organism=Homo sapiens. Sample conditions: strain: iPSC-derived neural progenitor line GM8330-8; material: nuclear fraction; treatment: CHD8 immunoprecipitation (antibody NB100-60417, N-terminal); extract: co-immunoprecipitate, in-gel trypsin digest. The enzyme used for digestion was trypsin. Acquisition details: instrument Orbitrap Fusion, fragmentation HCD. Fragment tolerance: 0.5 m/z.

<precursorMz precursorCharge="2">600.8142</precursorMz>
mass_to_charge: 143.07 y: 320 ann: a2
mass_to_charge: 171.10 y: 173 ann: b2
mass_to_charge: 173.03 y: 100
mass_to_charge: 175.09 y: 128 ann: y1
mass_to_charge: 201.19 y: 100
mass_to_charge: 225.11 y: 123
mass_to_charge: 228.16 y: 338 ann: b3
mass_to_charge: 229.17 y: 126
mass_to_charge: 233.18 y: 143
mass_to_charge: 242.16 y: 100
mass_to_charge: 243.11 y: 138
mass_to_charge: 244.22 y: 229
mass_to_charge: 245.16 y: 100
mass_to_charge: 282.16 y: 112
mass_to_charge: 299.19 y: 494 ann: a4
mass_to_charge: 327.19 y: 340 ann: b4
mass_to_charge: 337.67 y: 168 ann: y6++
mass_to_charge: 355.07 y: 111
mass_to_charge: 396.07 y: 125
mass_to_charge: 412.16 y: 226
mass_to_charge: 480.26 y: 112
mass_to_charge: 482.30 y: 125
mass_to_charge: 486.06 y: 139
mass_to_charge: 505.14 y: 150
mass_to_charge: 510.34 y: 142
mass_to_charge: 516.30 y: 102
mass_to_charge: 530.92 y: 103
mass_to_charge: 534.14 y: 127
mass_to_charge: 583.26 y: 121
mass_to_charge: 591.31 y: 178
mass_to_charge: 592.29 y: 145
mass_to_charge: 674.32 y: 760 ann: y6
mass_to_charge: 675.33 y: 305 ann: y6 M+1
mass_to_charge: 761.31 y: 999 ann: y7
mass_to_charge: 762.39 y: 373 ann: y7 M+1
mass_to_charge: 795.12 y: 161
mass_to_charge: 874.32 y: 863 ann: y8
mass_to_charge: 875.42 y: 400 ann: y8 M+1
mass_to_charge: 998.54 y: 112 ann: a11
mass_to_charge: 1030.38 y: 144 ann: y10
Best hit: GLGVLSPSGEER - 0.99
PTMs: none | Theoretical neutral mass: 1199.6146 Da | From protein: Myosin light chain kinase, smooth muscle (MYLK, Q15746) | Taxon: Homo sapiens | Order taken from the database: G1-L2, P7-E11